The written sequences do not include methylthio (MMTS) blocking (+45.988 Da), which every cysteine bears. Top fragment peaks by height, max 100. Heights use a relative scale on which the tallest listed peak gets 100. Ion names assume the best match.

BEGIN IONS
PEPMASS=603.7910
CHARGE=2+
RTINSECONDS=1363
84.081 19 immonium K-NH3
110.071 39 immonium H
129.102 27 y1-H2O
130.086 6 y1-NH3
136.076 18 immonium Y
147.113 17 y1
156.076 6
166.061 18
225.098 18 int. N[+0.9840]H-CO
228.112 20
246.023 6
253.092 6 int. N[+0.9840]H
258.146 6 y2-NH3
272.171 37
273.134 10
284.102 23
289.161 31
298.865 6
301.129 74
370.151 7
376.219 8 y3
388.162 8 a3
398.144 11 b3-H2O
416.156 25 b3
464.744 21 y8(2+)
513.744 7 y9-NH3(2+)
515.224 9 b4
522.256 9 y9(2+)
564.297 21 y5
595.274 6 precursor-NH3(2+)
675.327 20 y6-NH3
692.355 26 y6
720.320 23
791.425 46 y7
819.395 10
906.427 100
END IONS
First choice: YN[+0.9840]HVQTSTQK
Confidence in the match: near certain, 99%
Chemical formula: C51H79N15O19
Error: -0.2 ppm
Intensity explained: 50%
Cleavages seen: 7 of 9
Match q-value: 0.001
Neutral mass: 1205.567 Da
Residues whose order the peaks leave open: T6-S7, T8-Q9

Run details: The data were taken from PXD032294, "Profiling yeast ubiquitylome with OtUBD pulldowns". Taxon: Saccharomyces cerevisiae. Experimental condition: material: whole cell lysate, affinity pulldown eluate; medium: YPD; time: mid-exponential phase. Digestion protease: trypsin. These spectra were measured on Q Exactive.